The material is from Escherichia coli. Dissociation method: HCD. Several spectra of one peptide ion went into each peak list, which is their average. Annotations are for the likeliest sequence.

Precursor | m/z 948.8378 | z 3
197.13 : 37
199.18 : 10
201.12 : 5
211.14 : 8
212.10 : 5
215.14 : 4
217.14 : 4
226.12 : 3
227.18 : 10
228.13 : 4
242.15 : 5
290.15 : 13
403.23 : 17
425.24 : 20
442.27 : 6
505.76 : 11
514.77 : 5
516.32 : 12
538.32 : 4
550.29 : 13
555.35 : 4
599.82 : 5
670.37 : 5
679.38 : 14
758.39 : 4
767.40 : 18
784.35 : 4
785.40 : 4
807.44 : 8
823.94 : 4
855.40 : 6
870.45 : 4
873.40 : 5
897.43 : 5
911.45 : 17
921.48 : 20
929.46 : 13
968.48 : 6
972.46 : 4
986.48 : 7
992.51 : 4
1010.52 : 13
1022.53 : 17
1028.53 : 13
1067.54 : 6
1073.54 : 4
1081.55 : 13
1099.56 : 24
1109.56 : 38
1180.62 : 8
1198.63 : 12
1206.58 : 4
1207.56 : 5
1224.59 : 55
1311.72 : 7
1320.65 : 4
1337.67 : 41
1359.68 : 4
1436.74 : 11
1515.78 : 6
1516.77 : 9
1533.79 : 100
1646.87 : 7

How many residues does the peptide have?
Length: 26 residues.

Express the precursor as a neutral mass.
Applying (m/z − 1.00728) × 3 yields 2843.492 Da.

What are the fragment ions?
290.15: y2 +DR
403.23: y3 +L
516.32: y4 +L
679.38: y5 +Y
807.44: y6 +Q
921.48: y7 +N
1022.53: y8 +T
1109.56: y9 +S
1224.59: y10 +D
1337.67: y11 +I
1436.74: y12 +V
1533.79: y13 +P
767.40: y13++
1646.87: y14 +L
823.94: y14++
227.18: b2 +IL
442.27: b4 +SQ
555.35: b5 +L
670.37: b6 +D
785.40: b7 +D
929.46: b9 +GS
1028.53: b10 +V
1099.56: b11 +A
1198.63: b12 +V
1311.72: b13 +L
1206.58: y10-H2O
1207.56: y10-NH3
1320.65: y11-NH3
1515.78: y13-H2O
1516.77: y13-NH3
758.39: y13-H2O++
425.24: b4-NH3
538.32: b5-NH3
911.45: b9-H2O
1010.52: b10-H2O
1081.55: b11-H2O
1180.62: b12-H2O
199.18: a2
197.13: internal PV
201.12: internal LS
211.14: internal LP
242.15: internal QL

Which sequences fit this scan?
ILSQLDDGSVAVLPVIDSTNQYLLDR
Est. probability: 0.99

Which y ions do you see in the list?
y2, y3, y4, y5, y6, y7, y8, y9, y10, y11, y12, y13 and y14.

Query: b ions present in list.
b2, b4, b5, b6, b7, b9, b10, b11, b12 and b13.